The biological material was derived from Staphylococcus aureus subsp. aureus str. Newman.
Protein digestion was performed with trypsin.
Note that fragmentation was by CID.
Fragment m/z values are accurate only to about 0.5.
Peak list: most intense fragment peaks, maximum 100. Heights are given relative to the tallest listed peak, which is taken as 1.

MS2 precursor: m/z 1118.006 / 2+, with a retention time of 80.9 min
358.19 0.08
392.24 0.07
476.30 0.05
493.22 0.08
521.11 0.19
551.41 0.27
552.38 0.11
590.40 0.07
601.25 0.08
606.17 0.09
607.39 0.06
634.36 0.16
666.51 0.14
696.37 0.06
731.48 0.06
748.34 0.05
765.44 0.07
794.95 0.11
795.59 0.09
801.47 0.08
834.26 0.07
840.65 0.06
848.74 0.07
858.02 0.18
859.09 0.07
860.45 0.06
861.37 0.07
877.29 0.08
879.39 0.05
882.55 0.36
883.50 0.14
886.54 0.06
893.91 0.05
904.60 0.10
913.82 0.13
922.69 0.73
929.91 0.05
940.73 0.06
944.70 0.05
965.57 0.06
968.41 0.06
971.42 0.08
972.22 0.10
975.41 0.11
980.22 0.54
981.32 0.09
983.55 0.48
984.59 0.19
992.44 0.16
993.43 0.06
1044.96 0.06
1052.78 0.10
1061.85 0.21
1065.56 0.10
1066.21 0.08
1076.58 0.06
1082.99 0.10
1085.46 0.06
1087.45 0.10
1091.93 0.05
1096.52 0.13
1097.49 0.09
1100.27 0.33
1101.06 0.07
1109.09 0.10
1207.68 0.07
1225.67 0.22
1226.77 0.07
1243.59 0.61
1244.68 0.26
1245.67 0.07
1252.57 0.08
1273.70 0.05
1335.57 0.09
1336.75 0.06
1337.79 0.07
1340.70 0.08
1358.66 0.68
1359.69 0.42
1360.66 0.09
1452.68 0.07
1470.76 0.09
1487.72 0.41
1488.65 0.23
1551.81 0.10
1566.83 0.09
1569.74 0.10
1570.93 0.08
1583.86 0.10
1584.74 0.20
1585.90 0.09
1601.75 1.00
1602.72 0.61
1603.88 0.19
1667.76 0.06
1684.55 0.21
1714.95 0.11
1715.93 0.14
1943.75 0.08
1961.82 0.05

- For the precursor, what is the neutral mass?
  M = (m/z − 1.00728) × 2 = 2233.997 Da.

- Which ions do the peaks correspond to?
  * 551.41 = y(4)
* 666.51 = y(5)
* 795.59 = y(6)
* 882.55 = y(7)
* 983.55 = y(8)
* 1243.59 = y(10)
* 1358.66 = y(11)
* 1487.72 = y(12)
* 1601.75 = y(13)
* 801.47 = y(13)++
* 1714.95 = y(14)
* 858.02 = y(14)++
* 922.69 = y(15)++
* 980.22 = y(16)++
* 1061.85 = y(17)++
* 392.24 = b(3)
* 634.36 = b(5)
* 748.34 = b(6)
* 877.29 = b(7)
* 992.44 = b(8)
* 1252.57 = b(10)
* 1569.74 = b(13)
* 1044.96 = b(17)++
* 965.57 = y(8)-H2O
* 1096.52 = y(9)-H2O
* 1225.67 = y(10)-H2O
* 1340.70 = y(11)-H2O
* 1470.76 = y(12)-NH3
* 1584.74 = y(13)-NH3
* 731.48 = b(6)-NH3
* 860.45 = b(7)-NH3
* 975.41 = b(8)-NH3
* 1335.57 = b(11)-H2O
* 1667.76 = b(14)-NH3
* 1943.75 = b(16)-NH3
* 493.22 = a(4)
* 1109.09 = precursor-H2O++
* 552.38 = y(4) M+1
* 883.50 = y(7) M+1
* 984.59 = y(8) M+1
* 993.43 = b(8) M+1
* 1097.49 = y(9)-H2O M+1
* 1226.77 = y(10)-H2O M+1
* 1244.68 = y(10) M+1
* 1336.75 = b(11)-H2O M+1
* 1359.69 = y(11) M+1
* 1488.65 = y(12) M+1
* 1570.93 = b(13) M+1
* 1585.90 = y(13)-NH3 M+1
* 1602.72 = y(13) M+1
* 1715.93 = y(14) M+1

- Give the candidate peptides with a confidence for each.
  1) LYDEINEDEMTSEDYLKK	99%

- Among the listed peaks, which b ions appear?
  b3, b5, b6, b7, b8, b10, b13 and b17.

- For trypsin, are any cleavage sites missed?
  Yes: after K17 (1 in all).

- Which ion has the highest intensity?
  At m/z 1601.75: y(13), corresponding to the last 13 residues (NEDEMTSEDYLKK), charge 1+.

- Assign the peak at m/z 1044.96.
  The peak at m/z 1044.96 comes from b(17)++, that is, the first 17 residues (LYDEINEDEMTSEDYLK), charge 2+.